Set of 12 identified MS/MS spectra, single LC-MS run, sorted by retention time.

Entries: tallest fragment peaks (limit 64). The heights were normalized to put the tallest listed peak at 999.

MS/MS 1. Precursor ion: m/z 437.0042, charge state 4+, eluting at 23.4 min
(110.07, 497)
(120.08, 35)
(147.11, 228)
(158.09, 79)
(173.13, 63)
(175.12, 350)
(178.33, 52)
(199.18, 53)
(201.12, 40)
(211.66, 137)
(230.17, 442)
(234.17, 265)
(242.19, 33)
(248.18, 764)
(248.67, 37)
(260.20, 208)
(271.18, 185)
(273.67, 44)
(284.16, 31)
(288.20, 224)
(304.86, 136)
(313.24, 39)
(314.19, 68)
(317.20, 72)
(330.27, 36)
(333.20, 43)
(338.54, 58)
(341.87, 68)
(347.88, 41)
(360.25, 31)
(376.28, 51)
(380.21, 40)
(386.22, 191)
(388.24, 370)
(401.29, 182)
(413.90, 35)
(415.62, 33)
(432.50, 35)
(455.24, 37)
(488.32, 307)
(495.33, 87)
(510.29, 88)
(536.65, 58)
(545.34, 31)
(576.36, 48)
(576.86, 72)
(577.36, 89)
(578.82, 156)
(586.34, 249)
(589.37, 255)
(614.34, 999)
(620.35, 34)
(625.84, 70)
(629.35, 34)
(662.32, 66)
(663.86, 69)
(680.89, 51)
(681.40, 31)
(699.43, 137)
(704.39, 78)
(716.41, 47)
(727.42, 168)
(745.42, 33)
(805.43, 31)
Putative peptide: (tmt)-HK(tmt)SETDTSLIR (prob. 99%)
What each peak is:
  110.07 H immonium
  230.17 intact tag
  175.12 y1+
  488.32 y4+
  589.37 y5+
  288.20 y2+
  386.22 b6+++
  271.18 b3+++
  401.29 y3+
  578.82 b6++
  158.09 y1-NH3+
  704.39 y6+
  663.86 b8-H2O++
  314.19 b4+++
  680.89 y10-H2O++
  347.88 b5+++
  432.50 precursor-H2O++++
  620.35 b7-H2O++
  629.35 b7++
  805.43 y7+

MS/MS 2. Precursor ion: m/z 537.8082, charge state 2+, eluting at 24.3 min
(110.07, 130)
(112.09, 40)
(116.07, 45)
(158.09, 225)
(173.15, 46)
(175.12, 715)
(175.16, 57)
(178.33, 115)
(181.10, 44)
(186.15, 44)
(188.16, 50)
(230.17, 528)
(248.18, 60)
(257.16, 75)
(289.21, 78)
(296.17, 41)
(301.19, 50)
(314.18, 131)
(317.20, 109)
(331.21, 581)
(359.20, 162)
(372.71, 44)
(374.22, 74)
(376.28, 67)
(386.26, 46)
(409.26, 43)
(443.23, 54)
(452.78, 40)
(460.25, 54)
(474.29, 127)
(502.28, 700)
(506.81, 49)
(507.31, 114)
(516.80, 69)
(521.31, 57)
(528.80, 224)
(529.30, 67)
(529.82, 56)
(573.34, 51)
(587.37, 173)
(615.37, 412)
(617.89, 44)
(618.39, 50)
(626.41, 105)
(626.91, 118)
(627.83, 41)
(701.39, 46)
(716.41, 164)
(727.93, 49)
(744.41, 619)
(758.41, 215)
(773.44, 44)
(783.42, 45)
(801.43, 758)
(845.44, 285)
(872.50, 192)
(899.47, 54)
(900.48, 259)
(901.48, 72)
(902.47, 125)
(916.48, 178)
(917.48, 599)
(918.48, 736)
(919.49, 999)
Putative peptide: (tmt)-SGQIEGVR (prob. 99%)
What each peak is:
  801.43 b6+
  175.12 y1+
  502.28 b3+
  744.41 b5+
  331.21 y3+
  230.17 intact tag
  615.37 b4+
  158.09 y1-NH3+
  528.80 precursor-H2O++
  758.41 y7+
  587.37 a4+
  716.41 a5+
  314.18 y3-NH3+
  474.29 a3+
  317.20 b1+
  289.21 a1+
  257.16 y2-NH3+
  374.22 b2+
  529.30 precursor-NH3++
  443.23 y4-NH3+
  460.25 y4+
  573.34 y5+
  701.39 y6+
  783.42 b6-H2O+
  773.44 a6+
  112.09 R-NH3 immonium

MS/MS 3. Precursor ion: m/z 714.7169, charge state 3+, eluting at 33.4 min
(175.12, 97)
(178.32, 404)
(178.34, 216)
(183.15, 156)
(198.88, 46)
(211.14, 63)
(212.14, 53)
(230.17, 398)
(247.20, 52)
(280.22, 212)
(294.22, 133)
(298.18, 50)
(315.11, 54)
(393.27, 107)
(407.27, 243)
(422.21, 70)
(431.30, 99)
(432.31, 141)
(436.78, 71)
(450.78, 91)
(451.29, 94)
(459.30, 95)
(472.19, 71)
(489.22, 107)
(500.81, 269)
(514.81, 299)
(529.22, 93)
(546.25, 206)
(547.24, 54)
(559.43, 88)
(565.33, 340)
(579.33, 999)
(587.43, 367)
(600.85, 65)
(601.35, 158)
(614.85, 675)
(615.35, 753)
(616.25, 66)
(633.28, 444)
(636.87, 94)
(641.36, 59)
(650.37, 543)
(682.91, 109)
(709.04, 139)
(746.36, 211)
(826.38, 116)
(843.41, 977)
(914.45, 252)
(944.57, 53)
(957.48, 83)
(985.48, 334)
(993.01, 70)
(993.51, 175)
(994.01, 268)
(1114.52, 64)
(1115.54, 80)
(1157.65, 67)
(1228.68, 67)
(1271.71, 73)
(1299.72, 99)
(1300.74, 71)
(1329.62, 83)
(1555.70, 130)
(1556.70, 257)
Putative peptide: (tmt)-K(tmt)PESQEAAPLSGPC(cam)GR (prob. 99%)
What each peak is:
  579.33 b6++
  843.41 y8+
  615.35 b7++ M+1
  614.85 b7++
  650.37 b8++
  633.28 y6+
  230.17 intact tag
  587.43 b1+
  985.48 y10+
  514.81 b5++
  914.45 y9+
  407.27 b3++
  746.36 y7+
  546.25 y5+
  183.15 PL-CO internal
  709.04 precursor-NH3+++
  294.22 b1++
  1555.70 y15+
  826.38 y8-NH3+
  489.22 y4+
  1299.72 b8+
  175.12 y1+
  451.29 b4++ M+1
  529.22 y5-NH3+
  450.78 b4++
  559.43 a1+
  1329.62 y13+
  472.19 y4-NH3+
  422.21 y8++
  1157.65 b6+
  1228.68 b7+
  616.25 y6-NH3+
  1114.52 y11+
  211.14 PL internal
  641.36 b8-H2O++
  315.11 GPC(cam) internal

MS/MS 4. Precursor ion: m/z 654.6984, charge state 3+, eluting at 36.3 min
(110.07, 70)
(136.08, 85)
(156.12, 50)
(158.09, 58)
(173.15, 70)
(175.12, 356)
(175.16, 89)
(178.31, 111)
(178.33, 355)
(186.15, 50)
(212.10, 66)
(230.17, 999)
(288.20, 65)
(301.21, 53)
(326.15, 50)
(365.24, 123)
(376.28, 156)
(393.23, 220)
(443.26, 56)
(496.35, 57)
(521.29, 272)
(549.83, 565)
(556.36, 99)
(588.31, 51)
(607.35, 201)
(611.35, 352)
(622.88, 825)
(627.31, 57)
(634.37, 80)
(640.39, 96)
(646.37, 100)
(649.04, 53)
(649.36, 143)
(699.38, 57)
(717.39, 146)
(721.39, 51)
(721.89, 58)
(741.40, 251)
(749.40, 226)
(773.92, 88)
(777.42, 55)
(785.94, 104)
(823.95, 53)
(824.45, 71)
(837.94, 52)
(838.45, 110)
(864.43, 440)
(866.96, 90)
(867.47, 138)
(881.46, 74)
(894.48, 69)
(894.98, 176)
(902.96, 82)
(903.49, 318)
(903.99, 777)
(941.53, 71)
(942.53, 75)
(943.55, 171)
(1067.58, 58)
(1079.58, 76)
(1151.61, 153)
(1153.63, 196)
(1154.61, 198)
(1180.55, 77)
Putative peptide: (tmt)-YQIDDK(tmt)PNNQIR (prob. 99%)
What each peak is:
  230.17 intact tag
  549.83 y7++
  864.43 b5+
  175.12 y1+
  611.35 b6++
  521.29 b2+
  741.40 y6+
  749.40 b4+
  393.23 b1+
  607.35 y8++
  365.24 a1+
  773.92 b9++
  136.08 Y immonium
  634.37 b3+
  894.48 b11++
  288.20 y2+
  158.09 y1-NH3+
  627.31 y5-NH3+
  837.94 b10++
  326.15 PNN internal

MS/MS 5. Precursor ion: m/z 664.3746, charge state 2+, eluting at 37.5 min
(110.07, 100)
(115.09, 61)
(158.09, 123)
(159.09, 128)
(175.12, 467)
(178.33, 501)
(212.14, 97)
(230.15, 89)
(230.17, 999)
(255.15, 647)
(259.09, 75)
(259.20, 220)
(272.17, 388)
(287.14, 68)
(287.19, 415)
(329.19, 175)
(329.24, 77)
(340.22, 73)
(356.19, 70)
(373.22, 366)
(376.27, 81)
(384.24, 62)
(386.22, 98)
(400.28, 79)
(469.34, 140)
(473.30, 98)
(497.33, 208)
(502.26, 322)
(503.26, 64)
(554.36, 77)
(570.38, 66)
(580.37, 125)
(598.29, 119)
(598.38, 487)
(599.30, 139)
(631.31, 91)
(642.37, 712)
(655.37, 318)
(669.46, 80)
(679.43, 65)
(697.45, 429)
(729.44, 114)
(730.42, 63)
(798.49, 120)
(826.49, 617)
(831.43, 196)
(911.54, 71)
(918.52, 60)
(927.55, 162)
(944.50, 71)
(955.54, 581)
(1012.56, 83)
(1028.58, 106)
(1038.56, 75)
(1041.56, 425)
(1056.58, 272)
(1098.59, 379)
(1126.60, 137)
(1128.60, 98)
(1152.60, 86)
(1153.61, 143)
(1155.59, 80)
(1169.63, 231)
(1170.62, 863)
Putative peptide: (tmt)-GPLTVEETPR (prob. 99%)
What each peak is:
  230.17 intact tag
  255.15 y2-NH3+
  826.49 b6+
  955.54 b7+
  598.38 b4+
  175.12 y1+
  697.45 b5+
  1041.56 y9+
  287.19 b1+
  272.17 y2+
  373.22 y3+
  502.26 y4+
  655.37 precursor-H2O++
  1056.58 b8+
  259.20 a1+
  497.33 b3+
  831.43 y7+
  469.34 a3+
  580.37 b4-H2O+
  158.09 y1-NH3+
  798.49 a6+
  1028.58 a8+
  631.31 y5+
  669.46 a5+
  1038.56 b8-H2O+
  259.09 EE internal
  944.50 y8+
  356.19 y3-NH3+
  679.43 b5-H2O+
  384.24 b2+

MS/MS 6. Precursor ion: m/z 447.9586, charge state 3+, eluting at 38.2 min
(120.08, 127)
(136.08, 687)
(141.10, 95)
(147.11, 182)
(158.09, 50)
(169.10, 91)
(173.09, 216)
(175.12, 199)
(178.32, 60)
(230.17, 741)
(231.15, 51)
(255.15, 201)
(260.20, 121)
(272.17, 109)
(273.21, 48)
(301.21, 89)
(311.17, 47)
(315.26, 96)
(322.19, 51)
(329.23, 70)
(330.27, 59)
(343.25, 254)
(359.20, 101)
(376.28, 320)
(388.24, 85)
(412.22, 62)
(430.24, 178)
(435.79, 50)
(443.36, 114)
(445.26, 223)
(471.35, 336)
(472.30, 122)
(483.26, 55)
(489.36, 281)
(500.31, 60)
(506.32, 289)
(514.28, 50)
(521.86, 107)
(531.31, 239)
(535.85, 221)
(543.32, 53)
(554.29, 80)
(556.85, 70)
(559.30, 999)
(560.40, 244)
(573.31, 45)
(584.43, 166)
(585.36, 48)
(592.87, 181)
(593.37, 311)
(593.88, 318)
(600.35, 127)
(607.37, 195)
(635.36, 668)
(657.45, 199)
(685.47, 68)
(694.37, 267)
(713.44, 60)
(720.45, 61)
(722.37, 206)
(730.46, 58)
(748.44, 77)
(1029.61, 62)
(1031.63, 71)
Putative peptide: (tmt)-LEQLK(tmt)PR (prob. 90%)
What each peak is:
  230.17 intact tag
  343.25 b1+
  535.85 b5++
  255.15 y2-NH3+
  175.12 y1+
  600.35 b3+
  472.30 b2+
  272.17 y2+
  315.26 a1+
  713.44 b4+
  500.31 y6++
  158.09 y1-NH3+
  435.79 y5++

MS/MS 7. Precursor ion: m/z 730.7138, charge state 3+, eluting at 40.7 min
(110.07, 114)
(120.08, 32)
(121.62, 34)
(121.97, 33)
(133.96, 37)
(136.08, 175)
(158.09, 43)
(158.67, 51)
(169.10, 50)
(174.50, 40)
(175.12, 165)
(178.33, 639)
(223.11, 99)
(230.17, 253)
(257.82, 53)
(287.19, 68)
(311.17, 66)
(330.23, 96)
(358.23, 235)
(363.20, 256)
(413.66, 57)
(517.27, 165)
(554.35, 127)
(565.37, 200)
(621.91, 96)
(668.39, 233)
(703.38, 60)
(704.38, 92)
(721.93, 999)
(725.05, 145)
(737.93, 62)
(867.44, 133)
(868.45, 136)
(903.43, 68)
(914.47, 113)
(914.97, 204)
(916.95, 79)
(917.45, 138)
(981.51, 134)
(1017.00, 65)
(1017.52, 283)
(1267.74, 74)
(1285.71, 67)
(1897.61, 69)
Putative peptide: (tmt)-GAPVNISSSDLTGRQDTSR (prob. 90%)
What each peak is:
  363.20 y3+
  230.17 intact tag
  358.23 b2+
  668.39 b5+
  914.97 b16++ M+1
  517.27 y9++
  175.12 y1+
  725.05 precursor-NH3+++
  917.45 y17++ M+1
  868.45 y16++
  554.35 b4+
  914.47 b16++
  330.23 a2+
  916.95 y17++
  287.19 b1+
  903.43 y8-NH3+
  311.17 PVN internal
  158.09 y1-NH3+

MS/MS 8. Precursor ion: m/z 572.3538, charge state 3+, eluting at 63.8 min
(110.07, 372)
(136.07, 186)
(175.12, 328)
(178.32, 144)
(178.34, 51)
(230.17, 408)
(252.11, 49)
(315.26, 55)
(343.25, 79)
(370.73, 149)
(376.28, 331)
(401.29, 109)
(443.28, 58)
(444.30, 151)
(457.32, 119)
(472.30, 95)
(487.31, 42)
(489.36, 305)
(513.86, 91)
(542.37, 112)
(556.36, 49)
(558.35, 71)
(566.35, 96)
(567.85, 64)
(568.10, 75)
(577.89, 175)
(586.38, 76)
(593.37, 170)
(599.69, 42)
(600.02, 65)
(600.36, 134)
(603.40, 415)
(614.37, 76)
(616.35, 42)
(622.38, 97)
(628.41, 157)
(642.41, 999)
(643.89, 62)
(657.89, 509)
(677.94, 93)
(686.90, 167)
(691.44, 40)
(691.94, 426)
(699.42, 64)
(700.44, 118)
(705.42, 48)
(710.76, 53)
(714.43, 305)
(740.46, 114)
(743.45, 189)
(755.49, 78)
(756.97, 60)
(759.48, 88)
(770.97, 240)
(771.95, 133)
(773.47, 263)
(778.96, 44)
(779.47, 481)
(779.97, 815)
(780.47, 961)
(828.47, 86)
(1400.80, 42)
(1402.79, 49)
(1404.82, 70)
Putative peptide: (tmt)-LEQVEK(tmt)ELLR (prob. 99%)
What each peak is:
  657.89 b7++
  230.17 intact tag
  175.12 y1+
  714.43 b8++
  770.97 b9++
  593.37 b6++
  686.90 y9++
  444.30 y5++
  600.36 b3+
  401.29 y3+
  622.38 y8++
  566.35 precursor-H2O+++
  472.30 b2+
  828.47 b5+
  343.25 b1+
  586.38 VEK(tmt) internal
  558.35 y7++
  699.42 b4+
  315.26 a1+
  705.42 b8-H2O++
  616.35 EK(tmt)E internal

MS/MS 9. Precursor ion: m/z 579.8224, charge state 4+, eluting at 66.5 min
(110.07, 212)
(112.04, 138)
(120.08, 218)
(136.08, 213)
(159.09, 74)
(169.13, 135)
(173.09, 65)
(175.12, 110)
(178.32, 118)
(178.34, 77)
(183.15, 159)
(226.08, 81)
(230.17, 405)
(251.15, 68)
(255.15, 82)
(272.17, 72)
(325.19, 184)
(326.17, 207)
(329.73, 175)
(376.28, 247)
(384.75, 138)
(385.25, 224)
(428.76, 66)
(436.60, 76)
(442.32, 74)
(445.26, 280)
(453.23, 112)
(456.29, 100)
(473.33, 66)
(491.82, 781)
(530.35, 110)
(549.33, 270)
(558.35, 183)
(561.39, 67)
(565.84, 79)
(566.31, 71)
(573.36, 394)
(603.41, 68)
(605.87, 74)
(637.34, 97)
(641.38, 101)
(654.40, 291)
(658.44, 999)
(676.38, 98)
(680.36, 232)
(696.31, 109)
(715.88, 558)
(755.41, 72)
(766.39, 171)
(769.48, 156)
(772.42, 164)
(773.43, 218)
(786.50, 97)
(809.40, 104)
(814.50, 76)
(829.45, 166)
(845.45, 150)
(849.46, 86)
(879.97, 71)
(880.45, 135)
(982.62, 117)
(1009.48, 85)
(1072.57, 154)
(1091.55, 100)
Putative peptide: (tmt)-NTLTNIAMRPGLEGYALPR (prob. 99%)
What each peak is:
  715.88 y13++
  230.17 intact tag
  445.26 b2+
  680.36 y12++
  773.43 b5+
  136.08 Y immonium
  558.35 b3+
  829.45 y15++
  772.42 y14++
  1072.57 y10+
  530.35 a3+
  175.12 y1+
  641.38 b4-H2O+
  456.29 y4+
  676.38 y6+
  849.46 b14++
  255.15 y2-NH3+
  272.17 y2+
  879.97 y16++

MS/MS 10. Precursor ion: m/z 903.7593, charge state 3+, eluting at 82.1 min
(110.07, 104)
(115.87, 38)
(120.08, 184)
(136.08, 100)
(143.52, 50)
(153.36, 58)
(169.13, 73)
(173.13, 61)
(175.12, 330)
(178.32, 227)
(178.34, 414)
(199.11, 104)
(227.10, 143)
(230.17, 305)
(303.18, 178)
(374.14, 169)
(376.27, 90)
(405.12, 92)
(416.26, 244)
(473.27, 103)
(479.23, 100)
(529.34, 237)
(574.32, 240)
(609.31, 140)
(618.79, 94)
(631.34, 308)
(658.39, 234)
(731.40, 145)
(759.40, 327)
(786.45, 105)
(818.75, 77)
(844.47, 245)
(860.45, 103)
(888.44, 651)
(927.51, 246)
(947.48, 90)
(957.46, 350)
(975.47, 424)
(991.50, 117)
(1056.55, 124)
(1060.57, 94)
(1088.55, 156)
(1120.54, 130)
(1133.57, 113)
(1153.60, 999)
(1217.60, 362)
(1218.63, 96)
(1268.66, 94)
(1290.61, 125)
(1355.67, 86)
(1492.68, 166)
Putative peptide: (tmt)-GWTGQESLSDSDPEM(ox)WELLQR (prob. 99%)
What each peak is:
  1153.60 y9-CH4SO+
  888.44 b6+
  975.47 b7+
  1217.60 y9+
  957.46 b7-H2O+
  175.12 y1+
  759.40 b5+
  631.34 b4+
  230.17 intact tag
  927.51 y7-CH4SO+
  844.47 y6+
  416.26 y3+
  574.32 b3+
  529.34 y4+
  658.39 y5+
  303.18 y2+
  374.14 PEM(ox) internal
  1492.68 b12+
  1088.55 b8+
  731.40 a5+
  227.10 PE internal
  609.31 y9++
  1120.54 y8+
  1290.61 b10+
  1056.55 y8-CH4SO+
  991.50 y7+
  199.11 PE-CO internal
  473.27 b2+
  405.12 SDSD internal
  947.48 a7+

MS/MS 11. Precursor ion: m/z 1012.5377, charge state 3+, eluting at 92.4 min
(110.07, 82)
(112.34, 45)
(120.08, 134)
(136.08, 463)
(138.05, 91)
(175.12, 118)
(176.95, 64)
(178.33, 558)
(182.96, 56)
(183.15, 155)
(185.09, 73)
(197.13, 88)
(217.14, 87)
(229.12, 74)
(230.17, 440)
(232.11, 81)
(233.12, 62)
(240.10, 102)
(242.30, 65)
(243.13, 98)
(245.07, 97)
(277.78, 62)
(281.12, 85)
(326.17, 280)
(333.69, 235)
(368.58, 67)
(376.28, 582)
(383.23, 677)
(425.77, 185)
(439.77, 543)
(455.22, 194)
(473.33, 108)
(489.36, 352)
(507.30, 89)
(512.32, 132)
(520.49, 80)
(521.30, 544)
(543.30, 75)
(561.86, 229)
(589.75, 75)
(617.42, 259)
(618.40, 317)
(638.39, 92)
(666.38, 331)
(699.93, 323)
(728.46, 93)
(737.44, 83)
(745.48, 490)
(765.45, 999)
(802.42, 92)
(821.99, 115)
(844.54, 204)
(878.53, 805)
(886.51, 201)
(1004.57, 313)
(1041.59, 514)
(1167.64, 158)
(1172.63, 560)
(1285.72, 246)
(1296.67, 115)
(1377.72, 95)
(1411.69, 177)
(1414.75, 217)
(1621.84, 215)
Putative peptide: (tmt)-HGLEVIYMIEPIDEYC(cam)VQQLK(tmt) (prob. 99%)
What each peak is:
  765.45 b5+
  878.53 b6+
  383.23 b5++
  376.28 y1+
  1172.63 b8+
  521.30 b7++
  439.77 b6++
  1041.59 b7+
  745.48 y4+
  136.08 Y immonium
  230.17 intact tag
  489.36 y2+
  666.38 b4+
  1004.57 y6+
  326.17 PID internal
  617.42 y3+
  1285.72 b9+
  333.69 b4++
  1414.75 b10+
  1621.84 y11+
  844.54 y5+
  1411.69 y9+
  1167.64 y7+
  1296.67 y8+
  243.13 LE internal
  245.07 DE internal
  728.46 y4-NH3+
  802.42 y11-H2O++
  110.07 H immonium
  229.12 EV internal

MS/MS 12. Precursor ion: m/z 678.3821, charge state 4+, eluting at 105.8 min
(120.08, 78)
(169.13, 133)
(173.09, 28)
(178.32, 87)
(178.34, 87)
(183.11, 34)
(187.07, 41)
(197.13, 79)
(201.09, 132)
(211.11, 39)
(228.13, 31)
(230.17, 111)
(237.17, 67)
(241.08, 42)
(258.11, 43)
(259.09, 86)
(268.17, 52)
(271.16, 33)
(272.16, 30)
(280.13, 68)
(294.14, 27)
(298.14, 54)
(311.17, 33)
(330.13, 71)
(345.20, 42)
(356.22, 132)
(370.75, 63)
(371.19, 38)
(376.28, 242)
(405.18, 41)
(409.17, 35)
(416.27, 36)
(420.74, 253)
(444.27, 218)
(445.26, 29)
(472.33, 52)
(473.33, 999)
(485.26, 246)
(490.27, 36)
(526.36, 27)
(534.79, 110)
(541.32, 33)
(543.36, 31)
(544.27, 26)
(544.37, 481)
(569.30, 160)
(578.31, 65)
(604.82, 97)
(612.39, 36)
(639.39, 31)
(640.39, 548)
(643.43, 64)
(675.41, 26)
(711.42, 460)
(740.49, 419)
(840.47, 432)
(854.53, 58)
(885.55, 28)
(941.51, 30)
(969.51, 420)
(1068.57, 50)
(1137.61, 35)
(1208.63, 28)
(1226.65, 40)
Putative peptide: (tmt)-DVPVAEEVSALFAGELNPVAPK(tmt) (prob. 99%)
What each peak is:
  473.33 y2+
  640.39 b4+
  544.37 y3+
  711.42 b5+
  840.47 b6+
  969.51 b7+
  740.49 y5+
  376.28 y1+
  444.27 b2+
  169.13 VP-CO internal
  201.09 AE internal
  230.17 intact tag
  259.09 EE internal
  197.13 VP internal
  120.08 F immonium
  330.13 AEE internal
  237.17 y2++
  643.43 y4+
  370.75 y5++
  854.53 y6+
  268.17 PVA internal
  1068.57 b8+
  258.11 AGE internal
  345.20 b1+
  241.08 EE-H2O internal
  187.07 GE internal
  405.18 FAGE internal
  1226.65 b10+
  371.19 AGEL internal
  416.27 a2+
  612.39 a4+
  1137.61 b9-H2O+
  541.32 b3+
  311.17 NPV internal
  228.13 LN internal
  272.16 SAL internal
  941.51 a7+
  173.09 AE-CO internal
  1208.63 b10-H2O+
  526.36 y3-H2O+

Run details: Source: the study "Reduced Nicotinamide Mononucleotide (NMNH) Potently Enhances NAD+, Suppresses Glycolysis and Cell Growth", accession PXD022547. Sample origin: Homo sapiens. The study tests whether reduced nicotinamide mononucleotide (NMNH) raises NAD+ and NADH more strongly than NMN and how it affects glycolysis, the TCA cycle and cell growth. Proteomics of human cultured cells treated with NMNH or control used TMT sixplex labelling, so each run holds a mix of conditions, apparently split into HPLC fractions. Experimental condition: material: cultured cells. Peptides were generated by digestion with trypsin. Instrument: Orbitrap Fusion Lumos (fragmentation by HCD).